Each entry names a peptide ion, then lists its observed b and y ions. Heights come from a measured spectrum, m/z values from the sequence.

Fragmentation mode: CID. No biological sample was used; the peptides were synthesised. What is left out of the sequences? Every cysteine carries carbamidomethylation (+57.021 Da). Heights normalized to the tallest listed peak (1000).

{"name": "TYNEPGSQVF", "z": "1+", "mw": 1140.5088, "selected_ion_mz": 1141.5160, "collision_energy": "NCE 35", "mass": [379.16,393.21,480.25,508.20,537.27,605.26,634.32,662.28,749.31,763.36,877.37,877.41,976.44,1040.47], "h": [1,3,5,10,3,6,1000,15,58,64,401,401,665,2], "ion": ["b3","y3","y4","b4","y5","b5","y6","b6","b7","y7","b8","y8","b9","y9"]}

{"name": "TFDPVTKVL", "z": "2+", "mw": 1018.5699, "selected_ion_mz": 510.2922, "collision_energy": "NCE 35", "mass": [231.17,249.12,280.19,328.72,359.27,364.15,386.23,395.21,444.74,459.77,460.31,461.20,559.38,560.27,656.43,661.32,771.46,789.41,888.48,918.53], "h": [55,358,2,40,55,507,175,35,592,33,89,35,18,58,659,58,1000,130,487,3], "ion": ["y2","b2","y5 2+","y6 2+","y3","b3","y7 2+","b7 2+","b8 2+","y8 2+","y4","b4","y5","b5","y6","b6","y7","b7","b8","y8"]}

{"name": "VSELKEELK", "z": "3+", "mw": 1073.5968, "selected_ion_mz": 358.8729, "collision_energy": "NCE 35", "mass": [147.11,187.11,195.12,260.20,279.17,316.15,323.69,343.69,380.23,389.24,408.21,429.23,444.76,464.75,518.28,557.33,646.38,686.37], "h": [93,354,7,640,43,64,59,96,669,39,242,60,1000,37,303,15,34,11], "ion": ["y1","b2","y3 2+","y2","b5 2+","b3","y5 2+","b6 2+","y6 2+","y3","b7 2+","b4","y7 2+","b8 2+","y4","b5","y5","b6"]}

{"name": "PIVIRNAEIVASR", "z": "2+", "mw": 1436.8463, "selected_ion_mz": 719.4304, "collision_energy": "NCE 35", "mass": [211.14,262.15,310.21,333.19,347.22,373.21,382.74,423.30,430.24,432.26,447.26,503.81,508.29,545.34,553.34,564.83,579.40,588.86,614.36,632.37,670.90,674.38,693.44,745.42,764.48,859.46,893.52,1006.60,1015.56,1105.67,1128.65,1176.71,1227.72,1263.74,1340.80], "h": [92,36,202,81,3,5,15,56,10,108,143,159,67,810,36,71,218,39,148,34,65,156,125,262,84,720,1000,407,22,373,11,251,7,250,1], "ion": ["b2","y2","b3","y3","b6 2+","y7 2+","b7 2+","b4","y8 2+","y4","b8 2+","b9 2+","y9 2+","y5","b10 2+","y10 2+","b5","b11 2+","y11 2+","b12 2+","y12 2+","y6","b6","y7","b7","y8","b8","b9","y9","b10","y10","b11","y11","b12","y12"]}

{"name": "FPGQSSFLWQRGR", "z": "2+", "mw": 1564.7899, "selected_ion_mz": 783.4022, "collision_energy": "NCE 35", "mass": [232.14,245.13,302.15,388.24,408.24,430.21,516.30,517.24,525.29,568.80,604.27,632.83,661.34,696.35,702.38,709.87,751.34,815.46,864.43,962.53,1049.56,1050.50,1136.60,1178.56,1264.65,1321.68,1334.66,1391.69,1418.73], "h": [67,50,65,80,76,103,75,46,137,67,43,350,783,63,130,727,1000,106,40,125,66,89,145,48,76,77,100,177,14], "ion": ["y2","b2","b3","y3","y6 2+","b4","y4","b5","y8 2+","y9 2+","b6","y10 2+","y11 2+","b12 2+","y5","y12 2+","b7","y6","b8","y7","y8","b9","y9","b10","y10","y11","b11","b12","y12"]}

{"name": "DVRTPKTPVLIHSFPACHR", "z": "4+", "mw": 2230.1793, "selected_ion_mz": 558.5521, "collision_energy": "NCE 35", "mass": [158.07,175.12,181.75,186.11,214.10,215.10,233.14,263.13,266.82,272.13,285.16,292.14,299.17,312.18,320.65,332.19,337.82,349.20,371.20,375.52,394.19,399.73,407.58,413.21,437.70,446.24,448.25,453.27,472.25,478.59,482.28,506.23,512.27,531.30,543.25,562.77,587.32,587.33,610.87,619.32,640.30,640.68,668.85,673.04,679.40,686.36,697.40,717.38,767.90,787.37,796.45,798.45,831.95,874.40,880.47,880.50,895.50,960.51,994.57,1011.46,1107.65,1124.54,1220.74], "h": [2,85,8,7,7,53,13,14,9,25,26,17,15,38,412,9,35,62,25,34,103,272,40,39,84,36,51,235,327,557,419,908,265,516,418,25,108,108,120,283,1000,1000,224,363,145,109,669,956,166,246,131,137,18,139,24,24,12,22,4,52,1,4,3], "ion": ["y3 3+","y1","y4 3+","b3 2+","y5 3+","b2","b6 3+","y6 3+","b7 3+","y4 2+","b5 2+","y7 3+","b8 3+","y2","y5 2+","b9 3+","y8 3+","b6 2+","b3","y9 3+","y6 2+","b7 2+","b11 3+","y10 3+","y7 2+","y11 3+","b8 2+","b12 3+","b4","y12 3+","b13 3+","y8 2+","y13 3+","b14 3+","y4","y9 2+","y15 3+","b16 3+","b11 2+","y10 2+","y5","b17 3+","y11 2+","y17 3+","b12 2+","b18 3+","b6","y12 2+","y13 2+","y6","b14 2+","b7","y14 2+","y7","y15 2+","b16 2+","b8","b17 2+","b9","y8","b10","y9","b11"]}

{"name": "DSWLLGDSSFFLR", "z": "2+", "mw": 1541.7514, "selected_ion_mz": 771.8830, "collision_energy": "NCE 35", "mass": [288.20,378.71,389.15,435.27,436.22,464.73,502.23,521.27,577.81,582.34,615.31,669.37,670.85,672.34,756.40,787.36,871.43,874.39,928.45,961.43,1041.54,1108.49,1154.62,1255.56,1340.70,1368.65], "h": [45,10,159,74,30,48,241,4,29,204,387,170,131,129,236,78,142,79,1000,99,343,50,100,50,3,65], "ion": ["y2","y6 2+","b3","y3","y7 2+","y8 2+","b4","y9 2+","y10 2+","y4","b5","y5","y11 2+","b6","y6","b7","y7","b8","y8","b9","y9","b10","y10","b11","y11","b12"]}

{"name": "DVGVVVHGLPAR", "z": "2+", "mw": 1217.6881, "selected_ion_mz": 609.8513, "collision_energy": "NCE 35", "mass": [175.12,215.10,246.16,272.12,325.69,343.21,371.19,375.22,382.21,424.76,456.29,470.26,474.29,487.28,502.80,513.31,552.34,569.33,650.37,706.39,749.44,763.41,848.51,876.49,947.58,973.55,1004.60,1044.58,1103.67], "h": [32,92,47,229,150,468,333,115,27,232,401,437,229,58,609,953,836,276,1000,415,846,137,867,485,56,44,162,51,13], "ion": ["y1","b2","y2","b3","y6 2+","y3","b4","y7 2+","b8 2+","y8 2+","y4","b5","y9 2+","b10 2+","y10 2+","y5","y11 2+","b6","y6","b7","y7","b8","y8","b9","y9","b10","y10","b11","y11"]}

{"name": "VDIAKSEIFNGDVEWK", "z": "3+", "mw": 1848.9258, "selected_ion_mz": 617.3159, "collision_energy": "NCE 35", "mass": [215.10,264.16,281.16,307.68,328.19,333.19,367.18,372.20,399.22,424.20,428.74,462.23,497.74,502.28,527.32,554.28,559.30,561.30,587.81,645.32,662.31,676.33,694.86,726.36,733.35,743.39,761.88,818.42,847.39,852.42,856.48,875.94,994.46,1003.55,1107.55,1117.59,1174.61,1236.59,1289.64,1323.62,1388.71,1517.75], "h": [79,1,1,1,50,84,5,10,37,70,49,64,240,104,37,33,107,73,40,50,23,84,46,104,288,112,480,1000,281,70,349,255,58,92,2,2,1,1,3,1,1,1], "ion": ["b2","b5 2+","y4 2+","b6 2+","b3","y2","y6 2+","b7 2+","b4","y7 2+","b8 2+","y3","y8 2+","b9 2+","b5","y9 2+","b10 2+","y4","b11 2+","b12 2+","y11 2+","y5","b13 2+","y12 2+","y6","b7","y13 2+","y14 2+","y7","b15 2+","b8","y15 2+","y8","b9","y9","b10","b11","y10","b12","y11","b13","b14"]}

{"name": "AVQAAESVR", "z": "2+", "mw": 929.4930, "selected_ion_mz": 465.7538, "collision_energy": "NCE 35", "mass": [171.11,175.12,274.19,281.15,299.17,361.22,370.21,380.70,430.24,441.25,490.26,561.30,570.29,632.34,657.32,756.39,760.39], "h": [123,68,87,11,280,191,229,1000,33,216,343,381,104,508,57,36,260], "ion": ["b2","y1","y2","y5 2+","b3","y3","b4","y7 2+","y8 2+","b5","y4","y5","b6","y6","b7","b8","y7"]}

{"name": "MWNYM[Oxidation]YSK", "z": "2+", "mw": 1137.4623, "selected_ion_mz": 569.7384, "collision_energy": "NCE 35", "mass": [234.14,272.63,318.13,354.16,397.21,411.18,432.17,504.22,544.24,595.23,707.31,742.27,821.35,905.33,992.36,1007.43], "h": [16,1,329,1,53,3,80,112,69,15,191,31,1000,24,31,230], "ion": ["y2","y4 2+","b2","y5 2+","y3","y6 2+","b3","y7 2+","y4","b4","y5","b5","y6","b6","b7","y7"]}

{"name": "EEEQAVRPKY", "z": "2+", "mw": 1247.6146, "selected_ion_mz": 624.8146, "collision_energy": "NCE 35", "mass": [182.08,259.09,310.18,331.70,367.22,388.14,407.23,421.70,431.25,470.23,495.77,516.19,534.28,560.29,563.33,587.23,662.40,686.30,733.44,842.40,861.49,939.45,990.54,1067.55,1119.58], "h": [17,65,33,18,5,47,423,4,59,18,258,35,205,148,1000,120,504,100,542,583,240,8,139,26,2], "ion": ["y1","b2","y2","y5 2+","y6 2+","b3","y3","b7 2+","y7 2+","b8 2+","y8 2+","b4","b9 2+","y9 2+","y4","b5","y5","b6","y6","b7","y7","b8","y8","b9","y9"]}

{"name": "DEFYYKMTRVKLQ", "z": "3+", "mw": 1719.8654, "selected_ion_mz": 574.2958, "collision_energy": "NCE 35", "mass": [194.63,423.69,489.21,502.31,539.73,555.21,617.78,643.42,665.37,718.27,731.36,744.47,787.91,803.43,846.37,875.51,977.41,1003.61,1078.45,1166.67,1234.56,1329.73,1333.62,1461.72], "h": [1,10,10,189,56,28,23,30,1000,18,179,83,134,26,5,130,6,37,1,12,1,1,2,1], "ion": ["y3 2+","b6 2+","b7 2+","y8 2+","b8 2+","b4","b9 2+","y5","y10 2+","b5","b11 2+","y6","b12 2+","y12 2+","b6","y7","b7","y8","b8","y9","b9","y10","b10","b11"]}